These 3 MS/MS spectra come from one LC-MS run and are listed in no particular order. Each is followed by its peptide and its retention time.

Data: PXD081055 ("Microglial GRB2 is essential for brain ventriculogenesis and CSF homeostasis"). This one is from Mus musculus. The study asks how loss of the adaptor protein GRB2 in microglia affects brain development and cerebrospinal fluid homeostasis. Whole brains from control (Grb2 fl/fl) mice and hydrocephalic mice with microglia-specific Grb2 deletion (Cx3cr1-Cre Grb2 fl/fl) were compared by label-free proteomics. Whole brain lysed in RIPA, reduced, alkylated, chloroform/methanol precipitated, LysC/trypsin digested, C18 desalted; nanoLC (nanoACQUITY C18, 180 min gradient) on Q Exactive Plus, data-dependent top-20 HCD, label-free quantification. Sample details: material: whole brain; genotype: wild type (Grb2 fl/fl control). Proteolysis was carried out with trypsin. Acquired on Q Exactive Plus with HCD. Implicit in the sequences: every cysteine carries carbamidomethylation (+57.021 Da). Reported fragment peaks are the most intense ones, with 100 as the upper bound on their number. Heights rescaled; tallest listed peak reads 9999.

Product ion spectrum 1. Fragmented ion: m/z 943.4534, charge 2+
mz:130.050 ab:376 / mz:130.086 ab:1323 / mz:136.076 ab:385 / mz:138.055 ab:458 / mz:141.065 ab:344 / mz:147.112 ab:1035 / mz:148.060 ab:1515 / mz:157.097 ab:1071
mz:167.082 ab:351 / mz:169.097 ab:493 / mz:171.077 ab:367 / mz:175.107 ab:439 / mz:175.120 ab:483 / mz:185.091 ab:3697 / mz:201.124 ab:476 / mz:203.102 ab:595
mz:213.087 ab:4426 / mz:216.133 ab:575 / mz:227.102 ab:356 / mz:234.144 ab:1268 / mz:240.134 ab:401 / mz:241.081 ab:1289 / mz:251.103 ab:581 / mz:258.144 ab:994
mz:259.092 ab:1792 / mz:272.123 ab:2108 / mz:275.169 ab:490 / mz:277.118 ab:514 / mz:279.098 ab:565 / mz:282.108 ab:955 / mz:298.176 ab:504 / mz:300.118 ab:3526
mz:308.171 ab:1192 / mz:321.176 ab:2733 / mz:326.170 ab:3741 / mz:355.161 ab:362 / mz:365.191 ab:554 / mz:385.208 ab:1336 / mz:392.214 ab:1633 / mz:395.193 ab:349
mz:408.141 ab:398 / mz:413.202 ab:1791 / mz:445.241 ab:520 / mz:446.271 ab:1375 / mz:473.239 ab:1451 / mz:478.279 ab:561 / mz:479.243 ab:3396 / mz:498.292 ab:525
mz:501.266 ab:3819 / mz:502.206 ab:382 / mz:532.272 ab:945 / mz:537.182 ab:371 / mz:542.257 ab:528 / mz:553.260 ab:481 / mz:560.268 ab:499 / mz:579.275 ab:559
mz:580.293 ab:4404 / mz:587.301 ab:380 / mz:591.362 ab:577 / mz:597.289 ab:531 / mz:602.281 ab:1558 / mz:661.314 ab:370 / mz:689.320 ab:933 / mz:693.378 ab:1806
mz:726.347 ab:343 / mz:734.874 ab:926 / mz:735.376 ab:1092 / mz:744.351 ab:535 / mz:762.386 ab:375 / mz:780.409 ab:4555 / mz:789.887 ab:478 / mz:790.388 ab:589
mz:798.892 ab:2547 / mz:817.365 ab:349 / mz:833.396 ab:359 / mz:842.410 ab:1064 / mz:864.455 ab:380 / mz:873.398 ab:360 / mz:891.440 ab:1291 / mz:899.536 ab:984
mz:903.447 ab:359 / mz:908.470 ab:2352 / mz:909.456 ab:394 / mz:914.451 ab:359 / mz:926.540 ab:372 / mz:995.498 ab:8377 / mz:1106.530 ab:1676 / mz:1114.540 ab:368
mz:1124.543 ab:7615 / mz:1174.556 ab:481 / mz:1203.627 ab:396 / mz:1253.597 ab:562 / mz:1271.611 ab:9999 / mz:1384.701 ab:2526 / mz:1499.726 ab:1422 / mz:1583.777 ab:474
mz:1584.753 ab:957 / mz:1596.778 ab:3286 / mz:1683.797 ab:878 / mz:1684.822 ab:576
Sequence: TTSPDLFESQSLTSASSK, 0.99
Peak identities:
- y12, 1271.611
- y10, 995.498
- y11, 1124.543
- y8, 780.409
- int PD, 213.087
- y6, 580.293
- int PDL, 326.170
- b2-H2O, 185.091
- int SPD, 300.118
- y5, 479.243
- y15, 1596.778
- y3, 321.176
- y15++, 798.892
- y13, 1384.701
- y9, 908.470
- b3-H2O, 272.123
- y7, 693.378
- int SPDL, 413.202
- y11-H2O, 1106.530
- y4, 392.214
- int PDLFE, 602.281
- int PDLF, 473.239
- y14, 1499.726
- y1-NH3, 130.086
- y9-NH3, 891.440
- y2, 234.144
- y16++, 842.410
- y1, 147.112
- int SPD-H2O, 282.108
- y16, 1683.797
- b2, 203.102
- y15-NH3++, 790.388
- y2-H2O, 216.133
- y12-H2O, 1253.597
- b7-H2O, 744.351
- b6-H2O, 597.289
- int FE, 277.118
- y15-H2O++, 789.887
- int SL, 201.124
- a2, 175.107
- b5, 502.206
- y8-H2O, 762.386
- b8-H2O, 873.398
- y16-H2O++, 833.396
RT (min): 87.2

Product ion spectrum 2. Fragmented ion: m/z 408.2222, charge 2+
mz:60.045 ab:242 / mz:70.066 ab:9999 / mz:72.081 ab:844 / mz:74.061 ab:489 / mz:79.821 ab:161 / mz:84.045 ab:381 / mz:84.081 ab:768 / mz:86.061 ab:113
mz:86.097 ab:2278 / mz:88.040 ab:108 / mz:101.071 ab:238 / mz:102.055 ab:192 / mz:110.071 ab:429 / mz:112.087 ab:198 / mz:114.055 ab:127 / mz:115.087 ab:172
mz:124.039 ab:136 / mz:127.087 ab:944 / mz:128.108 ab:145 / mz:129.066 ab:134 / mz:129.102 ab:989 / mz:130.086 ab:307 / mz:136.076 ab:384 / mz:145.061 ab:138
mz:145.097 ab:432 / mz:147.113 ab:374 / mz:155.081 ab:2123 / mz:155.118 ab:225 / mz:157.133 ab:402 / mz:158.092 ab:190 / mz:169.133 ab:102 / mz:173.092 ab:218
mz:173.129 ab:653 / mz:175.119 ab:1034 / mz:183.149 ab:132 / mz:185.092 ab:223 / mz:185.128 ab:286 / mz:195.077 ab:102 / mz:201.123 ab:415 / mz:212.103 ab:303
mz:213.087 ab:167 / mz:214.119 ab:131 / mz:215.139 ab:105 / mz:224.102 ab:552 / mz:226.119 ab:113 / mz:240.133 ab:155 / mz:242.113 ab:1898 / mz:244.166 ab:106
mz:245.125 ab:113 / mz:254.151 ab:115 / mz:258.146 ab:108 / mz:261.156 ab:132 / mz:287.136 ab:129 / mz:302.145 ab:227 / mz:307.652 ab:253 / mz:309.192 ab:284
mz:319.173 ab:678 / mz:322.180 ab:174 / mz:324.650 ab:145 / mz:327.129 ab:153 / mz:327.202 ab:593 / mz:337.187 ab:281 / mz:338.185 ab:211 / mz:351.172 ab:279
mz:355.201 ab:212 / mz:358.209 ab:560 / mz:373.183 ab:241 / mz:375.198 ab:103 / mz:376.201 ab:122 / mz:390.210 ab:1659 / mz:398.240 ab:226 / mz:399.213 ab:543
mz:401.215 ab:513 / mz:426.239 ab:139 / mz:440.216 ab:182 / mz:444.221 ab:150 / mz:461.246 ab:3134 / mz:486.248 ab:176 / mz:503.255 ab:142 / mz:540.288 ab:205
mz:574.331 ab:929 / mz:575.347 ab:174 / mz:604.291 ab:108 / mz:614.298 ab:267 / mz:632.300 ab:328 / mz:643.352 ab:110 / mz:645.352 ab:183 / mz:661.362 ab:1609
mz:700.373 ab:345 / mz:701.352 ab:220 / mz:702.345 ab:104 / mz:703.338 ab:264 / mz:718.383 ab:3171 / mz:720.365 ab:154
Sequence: PGSLAAGSR, 0.99
Peak identities:
- Imm-P, 70.066
- y8, 718.383
- y5, 461.246
- Imm-L/I, 86.097
- b2, 155.081
- b3, 242.113
- y4, 390.210
- y7, 661.362
- y1, 175.119
- a2, 127.087
- y6, 574.331
- y3, 319.173
- int SL-CO, 173.129
- a4, 327.202
- b3-H2O, 224.102
- precursor-H2O++, 399.213
- int SL, 201.123
- int LA-CO, 157.133
- y8-H2O, 700.373
- int LA, 185.128
- b4-H2O, 337.187
- Imm-S, 60.045
- y4-NH3, 373.183
- int AG-CO, 101.071
- y3-NH3, 302.145
- a5, 398.240
- y8-NH3, 701.352
- b4, 355.201
- Imm-R-NH3, 112.087
- y1-NH3, 158.092
- y7-H2O++, 322.180
- int GSL-H2O, 240.133
- y5-NH3, 444.221
- b5, 426.239
- int GS, 145.061
- int AG, 129.066
- a3, 214.119
- int AAGS, 287.136
- y2-NH3, 245.125
- y7-H2O, 643.352
- int GSL, 258.146
RT (min): 19.5

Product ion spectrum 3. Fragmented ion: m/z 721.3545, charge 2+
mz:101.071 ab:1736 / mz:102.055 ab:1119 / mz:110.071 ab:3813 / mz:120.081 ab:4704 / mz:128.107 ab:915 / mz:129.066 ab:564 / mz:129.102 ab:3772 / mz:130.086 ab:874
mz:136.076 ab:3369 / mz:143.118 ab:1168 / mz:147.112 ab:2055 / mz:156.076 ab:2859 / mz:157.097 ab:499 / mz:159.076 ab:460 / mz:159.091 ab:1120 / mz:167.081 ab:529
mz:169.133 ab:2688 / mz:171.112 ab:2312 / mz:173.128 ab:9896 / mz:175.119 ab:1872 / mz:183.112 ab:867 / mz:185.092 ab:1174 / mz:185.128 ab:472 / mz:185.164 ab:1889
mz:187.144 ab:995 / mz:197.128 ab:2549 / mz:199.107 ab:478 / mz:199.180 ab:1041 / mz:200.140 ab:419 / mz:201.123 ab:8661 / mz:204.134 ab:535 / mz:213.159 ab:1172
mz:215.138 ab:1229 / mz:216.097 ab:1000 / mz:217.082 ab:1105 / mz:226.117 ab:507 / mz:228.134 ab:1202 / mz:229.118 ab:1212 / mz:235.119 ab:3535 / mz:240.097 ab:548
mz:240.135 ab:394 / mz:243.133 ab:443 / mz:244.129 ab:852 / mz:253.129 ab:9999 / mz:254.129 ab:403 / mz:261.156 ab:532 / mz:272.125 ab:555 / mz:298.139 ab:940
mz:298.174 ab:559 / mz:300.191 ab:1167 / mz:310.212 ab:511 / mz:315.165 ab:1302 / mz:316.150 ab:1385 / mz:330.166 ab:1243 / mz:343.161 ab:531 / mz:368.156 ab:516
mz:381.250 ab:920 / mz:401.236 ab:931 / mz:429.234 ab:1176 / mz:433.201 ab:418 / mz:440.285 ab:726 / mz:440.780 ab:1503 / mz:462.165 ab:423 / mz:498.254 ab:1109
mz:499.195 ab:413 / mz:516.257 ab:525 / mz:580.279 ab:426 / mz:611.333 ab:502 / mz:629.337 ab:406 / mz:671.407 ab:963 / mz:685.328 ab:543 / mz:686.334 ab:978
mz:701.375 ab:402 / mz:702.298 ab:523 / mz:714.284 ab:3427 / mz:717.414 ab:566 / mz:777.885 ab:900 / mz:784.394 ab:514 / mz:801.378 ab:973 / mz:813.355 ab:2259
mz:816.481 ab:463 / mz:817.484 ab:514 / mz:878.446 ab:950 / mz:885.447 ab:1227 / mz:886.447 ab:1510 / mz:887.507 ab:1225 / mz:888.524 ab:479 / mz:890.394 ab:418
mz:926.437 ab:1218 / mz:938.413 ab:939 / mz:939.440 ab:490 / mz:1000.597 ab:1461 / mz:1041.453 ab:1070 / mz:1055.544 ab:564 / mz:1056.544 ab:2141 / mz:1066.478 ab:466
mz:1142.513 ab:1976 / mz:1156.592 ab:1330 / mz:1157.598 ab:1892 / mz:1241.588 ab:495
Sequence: SIVTDLVSQMDPH, 0.99
Peak identities:
- y2, 253.129
- a2, 173.128
- b2, 201.123
- Imm-H, 110.071
- y2-H2O, 235.119
- y6, 714.284
- y1, 156.076
- y7, 813.355
- b10-H2O, 1056.544
- y10, 1142.513
- Imm-Q, 101.071
- int VTD, 316.150
- int VSQ, 315.165
- int TDL, 330.166
- y8, 926.437
- int IVTD, 429.234
- b3, 300.191
- b5-H2O, 498.254
- int VTD-H2O, 298.139
- b4, 401.236
- b2-H2O, 183.112
- y3, 368.156
- b6-H2O, 611.333
- y11, 1241.588
- int SQMD, 462.165
- y4, 499.195
RT (min): 138.5